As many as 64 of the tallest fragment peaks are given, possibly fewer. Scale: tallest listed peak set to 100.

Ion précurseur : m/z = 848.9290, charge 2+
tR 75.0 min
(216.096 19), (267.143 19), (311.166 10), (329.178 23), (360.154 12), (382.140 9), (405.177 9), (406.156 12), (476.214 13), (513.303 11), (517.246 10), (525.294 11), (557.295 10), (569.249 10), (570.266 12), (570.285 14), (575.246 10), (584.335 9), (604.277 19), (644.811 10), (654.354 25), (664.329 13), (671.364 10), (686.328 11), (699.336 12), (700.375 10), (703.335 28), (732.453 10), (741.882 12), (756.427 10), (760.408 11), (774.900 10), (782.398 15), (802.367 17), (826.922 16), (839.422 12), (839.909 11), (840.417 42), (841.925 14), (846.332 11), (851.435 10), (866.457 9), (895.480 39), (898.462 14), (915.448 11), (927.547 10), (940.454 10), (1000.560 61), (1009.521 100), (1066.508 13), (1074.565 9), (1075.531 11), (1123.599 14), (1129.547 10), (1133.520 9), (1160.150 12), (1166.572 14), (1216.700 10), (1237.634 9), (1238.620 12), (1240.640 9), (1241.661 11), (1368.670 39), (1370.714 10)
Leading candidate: NTLMDLNIETEYLK 99%
Modified residues: none | Intensity explained: 34% | Cleavages seen: 7 of 13 | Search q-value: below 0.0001 | Precursor neutral mass: 1695.843 Da | Residues whose order the peaks leave open: N1-T2, E9-K14
Matched peaks: y6 = 782.398, y7 = 895.480, y8 = 1009.521, y10 = 1237.634, y11 = 1368.670, b2 = 216.096, b3 = 329.178, b5 = 575.246, b7 = 802.367, b8 = 915.448, b3-18 = 311.166, precursor-18^2 = 839.909, precursor-17^2 = 840.417

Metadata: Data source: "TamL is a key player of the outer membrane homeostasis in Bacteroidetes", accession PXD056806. Species: Flavobacterium johnsoniae. The protease here was trypsin. Measurements were performed with timsTOF Pro as the instrument.